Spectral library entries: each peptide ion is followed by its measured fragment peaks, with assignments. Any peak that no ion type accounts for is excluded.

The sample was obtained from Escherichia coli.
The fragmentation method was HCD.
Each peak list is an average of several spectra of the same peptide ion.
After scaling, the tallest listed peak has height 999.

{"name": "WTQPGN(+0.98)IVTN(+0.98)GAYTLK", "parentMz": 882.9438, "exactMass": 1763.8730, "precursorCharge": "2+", "peaks": [[129.10, 347, "y1-H2O"], [130.09, 204, "y1-NH3"], [136.08, 561, "Y immonium"], [147.11, 420, "y1"], [155.08, 121, "internal PG"], [159.09, 999, "W immonium"], [187.14, 230, "internal TL-CO"], [201.12, 150, "internal VT"], [215.14, 193, "internal TL"], [226.12, 122, "internal QP"], [230.11, 93, "internal TQ"], [260.14, 109, "a2"], [260.20, 254, "y2"], [265.12, 161, "internal YT"], [288.13, 166, "b2"], [361.24, 208, "y3"], [398.18, 481, "b3-H2O"], [524.31, 125, "y4"], [652.37, 520, "y6"], [730.39, 232, "y14-H2O²⁺"], [767.39, 437, "y7"], [868.44, 512, "y8"], [967.51, 377, "y9"], [1080.60, 110, "y10"], [1195.64, 92, "y11"], [1252.66, 141, "y12"], [1349.71, 901, "y13"]]}
Estimated confidence: 0.99

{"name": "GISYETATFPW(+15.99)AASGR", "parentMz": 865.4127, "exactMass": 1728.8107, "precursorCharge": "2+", "peaks": [[120.08, 174, "F immonium"], [136.08, 518, "Y immonium"], [143.12, 349, "a2"], [158.09, 91, "y1-NH3"], [171.11, 249, "b2"], [175.12, 300, "y1"], [201.12, 70, "internal IS"], [223.11, 396, "internal SY-CO"], [232.14, 66, "y2"], [240.13, 179, "b3-H2O"], [251.10, 241, "internal SY"], [258.14, 213, "b3"], [293.11, 99, "internal YE"], [300.13, 115, "internal PW(+15.99)"], [319.17, 123, "y3"], [371.17, 126, "internal PW(+15.99)A"], [380.15, 98, "internal SYE"], [390.21, 117, "y4"], [403.20, 79, "b4-H2O"], [442.21, 88, "internal PW(+15.99)AA"], [461.25, 109, "y5"], [645.31, 330, "y6-H2O"], [663.32, 65, "y6"], [742.36, 81, "y7-H2O"], [743.35, 119, "y7-NH3"], [760.37, 999, "y7"], [907.44, 421, "y8"], [1008.49, 527, "y9"], [1079.53, 356, "y10"], [1180.57, 500, "y11"], [1291.61, 76, "y12-H2O"], [1309.62, 255, "y12"]]}
Estimated confidence: 0.99

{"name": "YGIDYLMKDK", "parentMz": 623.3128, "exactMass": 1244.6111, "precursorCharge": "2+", "peaks": [[86.10, 999, "L/I immonium"], [129.10, 218, "y1-H2O"], [130.09, 50, "y1-NH3"], [136.08, 611, "Y immonium"], [143.12, 85, "internal GI-CO"], [147.11, 75, "y1"], [171.11, 59, "internal GI"], [193.10, 52, "a2"], [221.09, 168, "b2"], [244.13, 57, "y2-H2O"], [260.14, 51, "internal MK"], [262.14, 82, "y2"], [390.24, 104, "y3"], [449.21, 67, "b4"], [521.28, 108, "y4"], [541.79, 65, "y9²⁺"], [634.36, 94, "y5"], [797.43, 130, "y6"], [912.46, 231, "y7"], [1025.54, 49, "y8"], [1082.56, 106, "y9"]]}
Estimated confidence: 0.99

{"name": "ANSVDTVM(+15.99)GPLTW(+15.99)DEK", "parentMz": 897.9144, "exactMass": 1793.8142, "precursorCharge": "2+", "peaks": [[129.10, 229, "y1-H2O"], [147.11, 444, "y1"], [158.09, 204, "a2"], [159.11, 221, "internal SV-CO"], [169.06, 265, "b2-NH3"], [186.09, 827, "b2"], [187.11, 278, "internal SV"], [202.08, 224, "internal NS"], [217.08, 205, "internal DT"], [255.11, 999, "b3-H2O"], [256.09, 222, "b3-NH3"], [258.14, 379, "y2-H2O"], [273.12, 787, "b3"], [276.16, 324, "y2"], [354.18, 154, "b4-H2O"], [391.18, 171, "y3"], [575.25, 996, "y4-H2O"], [593.26, 296, "y4"], [694.31, 488, "y5"], [904.44, 278, "y7"], [961.46, 383, "y8"], [962.48, 160, "y8 iso1"], [1044.50, 298, "y9-CH4SO"], [1108.50, 195, "y9"], [1143.56, 153, "y10-CH4SO"]]}
Estimated confidence: 0.99

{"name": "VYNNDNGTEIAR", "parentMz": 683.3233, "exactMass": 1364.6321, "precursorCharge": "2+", "peaks": [[136.08, 999, "Y immonium"], [175.12, 298, "y1"], [235.14, 716, "a2"], [246.16, 197, "y2"], [263.14, 186, "b2"], [359.24, 186, "y3"], [488.28, 176, "y4"], [646.35, 275, "y6"], [760.40, 367, "y7"], [875.42, 239, "y8"], [989.47, 212, "y9"], [1086.48, 179, "y10-NH3"], [1103.51, 399, "y10"]]}
Estimated confidence: 0.99